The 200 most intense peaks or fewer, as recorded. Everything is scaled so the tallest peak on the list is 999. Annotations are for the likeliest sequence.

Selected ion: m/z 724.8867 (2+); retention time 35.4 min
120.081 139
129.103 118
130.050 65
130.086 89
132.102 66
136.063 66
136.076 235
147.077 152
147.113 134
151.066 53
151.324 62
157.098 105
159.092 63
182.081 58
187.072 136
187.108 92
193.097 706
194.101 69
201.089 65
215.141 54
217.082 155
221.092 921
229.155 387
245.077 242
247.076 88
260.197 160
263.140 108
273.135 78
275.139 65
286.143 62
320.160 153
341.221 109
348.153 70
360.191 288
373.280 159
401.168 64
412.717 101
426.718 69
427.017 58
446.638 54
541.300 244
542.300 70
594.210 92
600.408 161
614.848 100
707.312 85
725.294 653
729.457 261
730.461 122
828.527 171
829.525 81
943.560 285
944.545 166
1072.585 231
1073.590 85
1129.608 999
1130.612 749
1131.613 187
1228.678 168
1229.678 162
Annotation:
* 147.113 = y1 +K
* 260.197 = y2 +L
* 373.280 = y3 +L
* 600.408 = y5 +NI
* 729.457 = y6 +E
* 828.527 = y7 +V
* 943.560 = y8 +D
* 1072.585 = y9 +E
* 1129.608 = y10 +G
* 1228.678 = y11 +V
* 614.848 = y11++
* 221.092 = b2 +GY
* 320.160 = b3 +V
* 129.103 = y1-H2O
* 130.086 = y1-NH3
* 193.097 = a2
* 157.098 = VG internal
* 187.072 = GE internal
* 217.082 = ED-CO internal
* 245.077 = ED internal
* 263.140 = YV internal
* 341.221 = NIL internal
* 401.168 = VGED internal
* 136.076 = imm(Y)
* 194.101 = a2 isotope
* 730.461 = y6 isotope
* 829.525 = y7 isotope
* 1073.590 = y9 isotope
* 1130.612 = y10 isotope
* 1131.613 = y10 2nd isotope
* 1229.678 = y11 isotope
Possible identities:
1) GYVGEDVENILLK [99%]
PTMs: none
Precursor error: +2.1 ppm
Bond coverage: 10 of 12
Neutral mass: 1447.759 Da
Specificity: one end was not made by the enzyme

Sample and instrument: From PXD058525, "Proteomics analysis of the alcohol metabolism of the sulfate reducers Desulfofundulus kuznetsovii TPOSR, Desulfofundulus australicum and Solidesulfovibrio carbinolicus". Sample conditions: organism: Desulfofundulus kuznetsovii; strain: TPOSR; material: cells; genotype: wild type; treatment: electron donor: lactate (control); dose: 20 mM; time: mid-exponential phase; setting: 55 °C. The peptides come from proteins digested with trypsin. Recorded with HCD fragmentation (instrument: Orbitrap Exploris 480).